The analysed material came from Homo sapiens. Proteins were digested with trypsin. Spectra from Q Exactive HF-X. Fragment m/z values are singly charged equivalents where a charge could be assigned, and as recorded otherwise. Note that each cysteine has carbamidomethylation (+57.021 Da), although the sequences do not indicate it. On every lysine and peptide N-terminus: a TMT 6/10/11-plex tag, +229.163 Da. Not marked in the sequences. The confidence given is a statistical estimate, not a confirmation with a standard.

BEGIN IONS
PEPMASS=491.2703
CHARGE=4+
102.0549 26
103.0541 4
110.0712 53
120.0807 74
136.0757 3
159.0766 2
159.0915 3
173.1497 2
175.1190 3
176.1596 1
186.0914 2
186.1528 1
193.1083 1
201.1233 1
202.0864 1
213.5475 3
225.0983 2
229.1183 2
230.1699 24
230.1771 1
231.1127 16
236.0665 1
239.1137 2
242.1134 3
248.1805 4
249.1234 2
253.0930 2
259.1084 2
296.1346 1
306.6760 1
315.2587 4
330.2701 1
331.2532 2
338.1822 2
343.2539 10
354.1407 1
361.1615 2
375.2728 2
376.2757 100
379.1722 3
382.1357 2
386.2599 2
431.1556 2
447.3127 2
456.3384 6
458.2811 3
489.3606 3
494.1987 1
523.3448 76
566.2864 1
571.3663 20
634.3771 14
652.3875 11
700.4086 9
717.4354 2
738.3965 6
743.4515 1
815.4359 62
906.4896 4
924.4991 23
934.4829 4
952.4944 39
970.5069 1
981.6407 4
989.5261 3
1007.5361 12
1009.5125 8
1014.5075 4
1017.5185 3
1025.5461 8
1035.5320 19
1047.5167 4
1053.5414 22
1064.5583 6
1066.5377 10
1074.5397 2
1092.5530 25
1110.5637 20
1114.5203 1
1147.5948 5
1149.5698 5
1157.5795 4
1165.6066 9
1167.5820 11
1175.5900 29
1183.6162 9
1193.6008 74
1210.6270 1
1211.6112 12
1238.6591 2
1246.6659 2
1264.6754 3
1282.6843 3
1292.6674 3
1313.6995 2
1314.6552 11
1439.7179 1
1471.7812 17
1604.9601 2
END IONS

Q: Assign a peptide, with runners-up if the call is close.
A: LLDEDHTGTVEFK
Estimated probability: 0.99

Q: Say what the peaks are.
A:
mz,ion
376.2757,y(1)
523.3448,y(2)
652.3875,y(3)
343.2539,b(1)
456.3384,b(2)
571.3663,b(3)
700.4086,b(4)
815.4359,b(5)
952.4944,b(6)
1053.5414,b(7)
1110.5637,b(8)
1211.6112,b(9)
1439.7179,b(11)
634.3771,y(3)-H2O
934.4829,b(6)-H2O
1035.5320,b(7)-H2O
1092.5530,b(8)-H2O
1193.6008,b(9)-H2O
1292.6674,b(10)-H2O
315.2587,a(1)
924.4991,a(6)
1025.5461,a(7)
1183.6162,a(9)
159.0766,TG internal
201.1233,TV internal
225.0983,DH-CO internal
229.1183,LD internal
239.1137,HT internal
253.0930,DH internal
296.1346,HTG internal
354.1407,DHT internal
382.1357,EDH internal
102.0549,Imm-E
110.0712,Imm-H
120.0807,Imm-F
230.1699,tag ion